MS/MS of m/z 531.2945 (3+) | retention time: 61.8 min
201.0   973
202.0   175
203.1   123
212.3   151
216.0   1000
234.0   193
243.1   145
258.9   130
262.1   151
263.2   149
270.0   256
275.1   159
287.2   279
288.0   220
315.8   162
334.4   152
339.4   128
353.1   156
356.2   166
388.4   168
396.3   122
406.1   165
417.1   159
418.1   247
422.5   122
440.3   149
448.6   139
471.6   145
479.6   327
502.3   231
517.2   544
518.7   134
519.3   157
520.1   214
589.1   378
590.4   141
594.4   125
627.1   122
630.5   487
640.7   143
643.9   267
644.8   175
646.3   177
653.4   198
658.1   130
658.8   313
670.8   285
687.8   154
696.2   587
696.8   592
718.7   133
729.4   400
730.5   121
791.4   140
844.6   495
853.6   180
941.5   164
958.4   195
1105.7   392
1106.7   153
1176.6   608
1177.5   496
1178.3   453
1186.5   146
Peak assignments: 201.0 -> b2, 1176.6 -> y10, 696.8 -> y12^2+, 517.2 -> y4, 1177.5 -> y10 M+1, 844.6 -> y7, 630.5 -> y5, 729.4 -> y6, 1105.7 -> y9, 589.1 -> y10^2+, 479.6 -> y8^2+, 958.4 -> y8, 388.4 -> y3, 315.8 -> y5^2+, 275.1 -> y2, 1106.7 -> y9 M+1, 1186.5 -> b11-H2O, 730.5 -> y6 M+1
Potential peptides:
* SISQAFNDVLELKK (confidence 0.99)
Modified residues: none; Formula: C71H118N18O23; Bond coverage: 10 of 13; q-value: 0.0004; Stretches of unproven order: S1-I2, S3-Q4

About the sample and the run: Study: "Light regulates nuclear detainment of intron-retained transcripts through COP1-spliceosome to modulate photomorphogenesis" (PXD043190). Species of origin: Arabidopsis thaliana. The sample: genotype: DCS6 overexpression (YFP tag); treatment: immunoprecipitation bait DCS6 (YFP tag). Proteolysis: trypsin. The instrument in this experiment was Orbitrap Fusion; ions were fragmented by HCD. MS2 resolution: low (0.5 m/z tolerance).